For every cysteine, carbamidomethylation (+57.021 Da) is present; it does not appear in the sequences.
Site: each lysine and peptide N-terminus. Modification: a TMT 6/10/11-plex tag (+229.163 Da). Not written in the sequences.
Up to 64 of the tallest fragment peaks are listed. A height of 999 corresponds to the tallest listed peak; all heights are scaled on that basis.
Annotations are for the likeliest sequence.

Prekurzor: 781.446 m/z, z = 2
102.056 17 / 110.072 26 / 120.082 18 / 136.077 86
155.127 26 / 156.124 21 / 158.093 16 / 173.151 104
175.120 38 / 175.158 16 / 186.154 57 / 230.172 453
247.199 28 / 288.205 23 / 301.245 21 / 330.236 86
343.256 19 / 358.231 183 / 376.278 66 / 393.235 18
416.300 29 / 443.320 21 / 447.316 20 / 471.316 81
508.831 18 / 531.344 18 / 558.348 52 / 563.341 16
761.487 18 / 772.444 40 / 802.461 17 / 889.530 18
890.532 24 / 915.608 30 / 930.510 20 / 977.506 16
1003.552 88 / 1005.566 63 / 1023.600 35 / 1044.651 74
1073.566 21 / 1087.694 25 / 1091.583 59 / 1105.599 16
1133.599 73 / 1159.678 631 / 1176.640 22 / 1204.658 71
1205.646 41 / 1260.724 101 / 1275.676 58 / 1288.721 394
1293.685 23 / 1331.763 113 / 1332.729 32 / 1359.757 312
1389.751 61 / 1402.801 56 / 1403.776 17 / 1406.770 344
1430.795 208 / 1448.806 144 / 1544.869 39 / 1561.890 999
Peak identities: y8 = 1091.583 | y9 = 1204.658 | b1 = 358.231 | b2 = 471.316 | b3 = 558.348 | b4 = 915.608 | b5 = 1044.651 | b6 = 1159.678 | b7 = 1288.721 | b8 = 1359.757 | b9 = 1430.795 | y8-H2O = 1073.566 | a1 = 330.236 | a2 = 443.320 | a7 = 1260.724 | a8 = 1331.763 | a9 = 1402.801 | precursor-H2O 2+ = 772.444 | precursor = 1561.890 | imm E = 102.056 | intact tag = 230.172
Interpretation: QLSKEDEAAL (very strong, 99%)
Modified residues: only the fixed ones; Chemical formula: C62[13C]8H118N14[15N]2O23; Calculated mass: 1560.8765 Da; Intensity explained: 68%; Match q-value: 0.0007; Source protein: ATP synthase subunit alpha (atpA, Q0K5M5); Taxon: Cupriavidus necator

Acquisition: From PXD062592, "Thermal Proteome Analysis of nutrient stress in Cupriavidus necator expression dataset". The sample is from Cupriavidus necator H16. The study examines how Cupriavidus necator H16 responds to nitrogen limitation, which induces PHA bioplastic production. Cells were grown 48 h in minimal gluconate medium with full or limited ammonium. They were compared by expression proteomics and by TMT-labelled thermal proteome profiling of intact cells across a heat gradient. Recorded for this sample: strain: H16; material: cells. Protein digestion was performed with trypsin. Mass spectrometer used: Q Exactive. Fragment m/z values are singly charged equivalents where a charge could be assigned, and as recorded otherwise.